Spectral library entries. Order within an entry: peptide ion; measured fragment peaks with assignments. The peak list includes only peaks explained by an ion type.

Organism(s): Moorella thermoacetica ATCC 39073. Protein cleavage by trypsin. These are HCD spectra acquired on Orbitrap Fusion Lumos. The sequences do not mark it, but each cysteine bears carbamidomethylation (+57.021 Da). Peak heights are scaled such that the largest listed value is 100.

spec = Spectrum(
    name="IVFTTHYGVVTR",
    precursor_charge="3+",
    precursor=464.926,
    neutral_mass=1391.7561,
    peaks=[(110.072,20,"immonium H"),(120.081,43,"immonium F"),(136.076,100,"immonium Y"),(175.119,41,"y1"),(185.165,53,"a2"),(213.160,20,"b2"),(416.225,28,"y7^2"),(466.750,12,"y8^2"),(531.326,27,"y5"),(590.810,25,"y10^2"),(694.391,41,"y6"),(831.450,19,"y7"),(932.496,14,"y8")]
)
Estimated confidence: firm, 99%

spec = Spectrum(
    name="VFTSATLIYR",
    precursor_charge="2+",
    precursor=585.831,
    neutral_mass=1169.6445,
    peaks=[(120.081,24,"immonium F"),(161.092,2,"int(TS-28)"),(171.077,3,"int(TS-18)"),(175.119,5,"y1"),(189.087,1,"int(TS)"),(219.149,48,"a2"),(221.128,3,"int(FT-28)"),(231.113,1,"int(FT-18)"),(242.114,3,"int(TSA-18)"),(247.144,19,"b2"),(249.124,4,"int(FT)"),(260.124,1,"int(TSA)"),(321.158,2,"y2-17"),(330.181,2,"b3-18"),(338.182,5,"y2"),(348.191,4,"b3"),(361.174,1,"int(TSAT)"),(403.233,2,"y7-18^2"),(417.213,1,"b4-18"),(434.239,1,"y3-17"),(451.267,7,"y3"),(453.755,3,"y8-18^2"),(527.290,14,"y9-18^2"),(564.350,8,"y4"),(665.399,23,"y5"),(736.436,22,"y6"),(805.457,3,"y7-18"),(823.467,40,"y7"),(906.504,6,"y8-18"),(924.515,100,"y8"),(1053.571,5,"y9-18"),(1071.585,13,"y9")]
)
Estimated confidence: firm, 99%

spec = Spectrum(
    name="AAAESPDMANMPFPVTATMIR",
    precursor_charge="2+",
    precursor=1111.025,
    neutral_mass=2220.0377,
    peaks=[(143.081,3,"b2"),(175.119,7,"y1"),(201.087,4,"int(AE)"),(213.087,6,"int(PD)"),(214.119,6,"b3"),(270.108,3,"int(AES-18)"),(272.125,2,"int(AAE)"),(288.119,5,"int(AES)"),(288.202,2,"y2"),(300.120,4,"int(SPD)"),(344.128,7,"int(PDM)"),(359.158,3,"int(AAES)"),(415.167,5,"int(PDMA)"),(419.244,2,"y3"),(430.192,3,"b5"),(520.292,3,"y4"),(529.206,6,"int(PDMAN)"),(591.331,4,"y5"),(613.338,2,"int(PFPVTA)"),(660.248,7,"int(PDMANM)"),(692.376,12,"y6"),(773.316,3,"b8"),(871.465,2,"y8-17"),(888.501,22,"y8"),(1035.573,6,"y9"),(1089.433,3,"b11"),(1114.611,2,"y10-18"),(1115.593,2,"y10-17"),(1132.620,100,"y10"),(1263.661,21,"y11"),(1360.664,2,"y12-17"),(1377.698,23,"y12"),(1448.742,18,"y13"),(1579.776,5,"y14"),(1694.805,3,"y15"),(1791.866,16,"y16")]
)
Estimated confidence: firm, 99%

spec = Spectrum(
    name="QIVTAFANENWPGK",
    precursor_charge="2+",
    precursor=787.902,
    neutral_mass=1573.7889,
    peaks=[(120.081,36,"immonium F"),(129.103,35,"y1-18"),(130.086,23,"y1-17"),(147.113,31,"y1"),(159.092,24,"immonium W"),(204.134,18,"y2"),(214.155,100,"a2"),(224.140,22,"b2-18"),(242.150,59,"b2"),(301.187,99,"y3"),(341.220,17,"b3"),(358.138,13,"int(NEN)"),(425.241,16,"b4-17"),(487.266,19,"y4"),(844.395,15,"y7"),(915.443,24,"y8"),(1062.506,23,"y9"),(1133.535,16,"y10"),(1234.581,27,"y11"),(1333.657,27,"y12")]
)
Estimated confidence: firm, 99%

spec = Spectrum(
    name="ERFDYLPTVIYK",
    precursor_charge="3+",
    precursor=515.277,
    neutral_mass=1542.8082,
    peaks=[(120.081,11,"immonium F"),(129.103,43,"y1-18"),(130.087,37,"y1-17"),(136.076,39,"immonium Y"),(147.113,56,"y1"),(280.166,13,"int(PTV-18)"),(298.175,21,"int(PTV)"),(310.178,19,"y2"),(360.718,23,"y6^2"),(411.261,14,"int(LPTV)"),(423.261,8,"y3"),(522.325,9,"y4"),(548.246,74,"b4"),(623.379,11,"y5"),(683.317,8,"a5"),(711.310,100,"b5"),(720.432,59,"y6"),(796.397,9,"a6"),(824.393,19,"b6")]
)
Estimated confidence: firm, 99%